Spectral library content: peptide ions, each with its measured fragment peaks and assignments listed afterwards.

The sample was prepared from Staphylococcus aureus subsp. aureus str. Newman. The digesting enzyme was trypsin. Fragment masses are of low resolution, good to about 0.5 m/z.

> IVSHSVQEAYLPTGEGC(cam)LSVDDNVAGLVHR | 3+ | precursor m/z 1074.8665
    (411.3 0.05) (y3)
    (524.5 0.03)
    (581.4 0.05) (y5)
    (623.5 0.04) (b6)
    (647.6 0.03)
    (652.4 0.09) (y6)
    (653.6 0.05) (y6+i)
    (715.4 0.04)
    (751.5 0.07)
    (763.5 0.03)
    (806.7 0.05)
    (855.5 0.03)
    (865.6 0.10) (y8)
    (866.7 0.03) (y8+i)
    (880.5 0.04) (b8)
    (923.8 0.03)
    (951.6 0.07) (b9)
    (952.7 0.07)
    (980.8 0.10) (y9)
    (981.7 0.08)
    (989.8 0.10) (y19-H2O^2)
    (998.8 1.00) (y19^2)
    (999.6 0.22)
    (1004.7 0.16)
    (1055.4 0.24) (y20^2)
    (1056.2 0.10)
    (1057.6 0.06)
    (1063.7 0.05)
    (1095.6 0.12) (y10)
    (1096.7 0.08)
    (1114.6 0.23) (b10)
    (1115.6 0.10) (b10+i)
    (1116.5 0.03)
    (1137.1 0.10)
    (1172.5 0.14) (y22^2)
    (1173.2 0.03)
    (1173.8 0.03)
    (1194.7 0.09) (y11)
    (1195.8 0.06) (y11+i)
    (1209.9 0.05)
    (1227.8 0.42) (b11)
    (1228.7 0.30) (b11+i)
    (1229.8 0.07)
    (1237.1 0.12)
    (1281.8 0.11) (y12)
    (1282.8 0.13)
    (1283.9 0.04)
    (1292.0 0.08)
    (1292.9 0.18)
    (1301.1 0.11) (y24^2)
    (1301.9 0.05)
    (1344.7 0.04)
    (1350.6 0.11) (y25^2 or b26^2)
    (1394.0 0.18) (y26^2)
    (1395.0 0.10)
    (1395.9 0.03)
    (1399.5 0.02)
    (1497.9 0.03)
    (1506.4 0.03)
    (1586.9 0.02)
    (1612.2 0.03)
    (1612.9 0.05)
    (1996.3 0.03)
    (1997.3 0.03)
Estimated probability: 0.99